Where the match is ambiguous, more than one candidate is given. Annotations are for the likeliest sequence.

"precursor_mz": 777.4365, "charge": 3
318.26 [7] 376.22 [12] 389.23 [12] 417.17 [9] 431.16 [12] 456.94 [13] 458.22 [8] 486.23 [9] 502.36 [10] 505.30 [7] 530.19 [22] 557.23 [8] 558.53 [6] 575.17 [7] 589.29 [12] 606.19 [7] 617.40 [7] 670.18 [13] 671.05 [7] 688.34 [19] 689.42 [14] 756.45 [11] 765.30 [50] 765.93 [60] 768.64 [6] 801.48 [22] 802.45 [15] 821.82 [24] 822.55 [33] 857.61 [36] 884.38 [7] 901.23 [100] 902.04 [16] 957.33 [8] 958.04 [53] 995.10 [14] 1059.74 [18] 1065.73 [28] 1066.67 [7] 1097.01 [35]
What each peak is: y1 +K(+229.16) (376.22); y2 +E (505.30); y3 +T (606.19); y5 +YD (884.38); y11^2 (765.30); y12^2 +I (821.82); y13^2 +A (857.61); y14^2 +S (901.23); y15^2 +I (957.33); y17^2 +GF (1059.74); b4 (417.17); b5 +I (530.19); b6 +S (617.40); b7 +A (688.34); b8 +I (801.48); y11-H2O^2 (756.45); a4 (389.23); a5 (502.36); y3-NH3 or a6 (589.29)
Leading candidate: LVGFISAIPANIHIYDTEK(+229.16)
Est. probability: 99%
Theoretical neutral mass: 2329.2885 Da; Precursor error: -0.3 ppm; Matched intensity: 52%; Backbone bonds with an ion: 10 of 18; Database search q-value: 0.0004; Protein: Glycylpeptide N-tetradecanoyltransferase 1 (NMT1, P30419); Protein positions: 222-240; Organism: Homo sapiens; Order not shown by the fragments: L1-V2, G3-F4, P9-I14, Y15-D16

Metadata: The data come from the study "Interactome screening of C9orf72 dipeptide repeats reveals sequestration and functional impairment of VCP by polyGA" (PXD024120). Organism of origin: Homo sapiens. Sample conditions: strain: HEK293T; material: cells; extract: streptavidin pull-down of biotinylated proteins; mixed conditions: BioID2 alone, BioID2-polyGP, -polyGA, -polyPA, -polyGR, -polyPR, pools. Protease used: trypsin. The instrument was Orbitrap Fusion Lumos, and the fragmentation method was CID. Expect fragment mass errors of up to 0.5 m/z.